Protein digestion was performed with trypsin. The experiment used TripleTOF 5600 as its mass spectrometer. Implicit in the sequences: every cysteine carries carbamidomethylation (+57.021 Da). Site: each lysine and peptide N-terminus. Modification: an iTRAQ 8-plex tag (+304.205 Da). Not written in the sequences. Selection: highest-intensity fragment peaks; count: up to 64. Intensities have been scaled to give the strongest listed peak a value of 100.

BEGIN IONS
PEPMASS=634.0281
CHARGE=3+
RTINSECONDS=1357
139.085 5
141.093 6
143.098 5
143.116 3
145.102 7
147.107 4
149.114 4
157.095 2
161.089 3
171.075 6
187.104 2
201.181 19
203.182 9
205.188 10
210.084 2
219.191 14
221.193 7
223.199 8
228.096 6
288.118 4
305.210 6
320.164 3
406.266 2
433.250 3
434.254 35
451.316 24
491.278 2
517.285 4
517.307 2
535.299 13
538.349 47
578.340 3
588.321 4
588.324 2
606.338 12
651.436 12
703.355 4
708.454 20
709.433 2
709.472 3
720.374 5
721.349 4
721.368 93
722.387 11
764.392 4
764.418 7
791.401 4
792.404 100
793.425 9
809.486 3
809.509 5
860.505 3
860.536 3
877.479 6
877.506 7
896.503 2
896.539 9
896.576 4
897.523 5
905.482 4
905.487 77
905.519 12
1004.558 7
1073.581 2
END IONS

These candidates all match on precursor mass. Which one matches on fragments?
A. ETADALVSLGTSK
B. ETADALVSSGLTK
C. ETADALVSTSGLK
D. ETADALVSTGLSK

The peptide is ETADALVSTGLSK (D). The number of matched b and y ions is 11 for A, 10 for B, 11 for C and 13 for D.

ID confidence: very strong, 99%
Labelled peaks: b5 = 792.40, b4 = 721.37, b6 = 905.49, y2 = 538.35, b1 = 434.25, y1 = 451.32, y4 = 708.45, b2 = 535.30, b3 = 606.34, y3 = 651.44, y6 = 896.54, b7 = 1004.56, tag ion = 305.21, y5 = 809.51, b2-H2O = 517.29, b4-H2O = 703.36, internal TAD = 288.12, a3 = 578.34, a1 = 406.27, b3-H2O = 588.32, b8-H2O = 1073.58